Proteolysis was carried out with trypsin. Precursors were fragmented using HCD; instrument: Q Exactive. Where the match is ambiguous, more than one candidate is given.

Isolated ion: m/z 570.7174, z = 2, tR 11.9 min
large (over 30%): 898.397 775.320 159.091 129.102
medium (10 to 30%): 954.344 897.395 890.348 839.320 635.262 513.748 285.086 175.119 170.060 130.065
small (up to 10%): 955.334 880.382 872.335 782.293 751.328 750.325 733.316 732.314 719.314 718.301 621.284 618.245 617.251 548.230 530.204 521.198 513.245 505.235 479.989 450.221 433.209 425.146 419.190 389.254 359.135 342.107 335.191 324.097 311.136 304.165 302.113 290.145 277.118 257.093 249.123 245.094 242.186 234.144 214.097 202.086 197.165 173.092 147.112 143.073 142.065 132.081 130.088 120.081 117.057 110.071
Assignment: WDGM[+15.9949]SEEDR (prob. 99%)
Modifications: oxidation on M4 | Formula: C45H65N13O20S | Calculated monoisotopic mass: 1139.4190 Da | Precursor error: +1.1 ppm | Cleavages seen: 8 of 8 | Measured neutral mass: 1139.420 Da | Order not shown by the fragments: none
Assigned peaks:
- immonium W, 159.091
- y1, 175.119
- y2, 290.145
- b2, 302.113
- b3, 359.135
- y3, 419.190
- y4, 548.230
- y5-H2O, 617.251
- y5, 635.262
- y6-CH4SO, 718.301
- y7-CH4SO, 775.320
- y6, 782.293
- y7, 839.320
- y8-CH4SO, 890.348
- y8, 954.344